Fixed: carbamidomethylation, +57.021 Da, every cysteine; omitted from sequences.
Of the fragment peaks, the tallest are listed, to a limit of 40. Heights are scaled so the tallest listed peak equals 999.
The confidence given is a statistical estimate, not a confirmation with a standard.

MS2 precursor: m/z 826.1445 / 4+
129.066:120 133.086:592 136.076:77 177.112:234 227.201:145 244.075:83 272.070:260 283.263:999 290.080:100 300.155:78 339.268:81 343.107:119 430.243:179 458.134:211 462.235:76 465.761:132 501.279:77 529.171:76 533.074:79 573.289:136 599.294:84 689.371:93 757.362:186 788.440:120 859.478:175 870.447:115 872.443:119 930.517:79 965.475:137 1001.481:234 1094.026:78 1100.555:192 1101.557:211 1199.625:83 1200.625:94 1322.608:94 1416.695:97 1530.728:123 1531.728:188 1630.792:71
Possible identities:
1. ALHPAAAGVAAAASTEFENAESEADFSIHFNR (possible)
Ion assignments: [(430.24, "b10^2"), (859.48, "b10"), (573.29, "y4"), (465.76, "b11^2"), (788.44, "b9"), (1322.61, "y11"), (689.37, "b8"), (930.52, "b11"), (501.28, "b12^2")]
Apparently also in the isolation window: ECADAGELVDSEVVMLSAHWEK, charge 3, m/z 825.71; its peaks: b2 290.08, y3 462.24, y4 599.29, y6 757.36, y7 870.45, y8 1001.48, y9 1100.56, y10 1199.63, y13 1530.73

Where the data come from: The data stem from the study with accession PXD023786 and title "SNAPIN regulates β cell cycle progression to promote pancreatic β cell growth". Taxon: Mus musculus. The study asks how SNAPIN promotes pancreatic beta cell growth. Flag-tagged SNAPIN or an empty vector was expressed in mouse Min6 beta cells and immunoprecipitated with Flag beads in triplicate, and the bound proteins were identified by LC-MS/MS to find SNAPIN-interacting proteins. Digested with trypsin. Instrument: Orbitrap Fusion Lumos, HCD.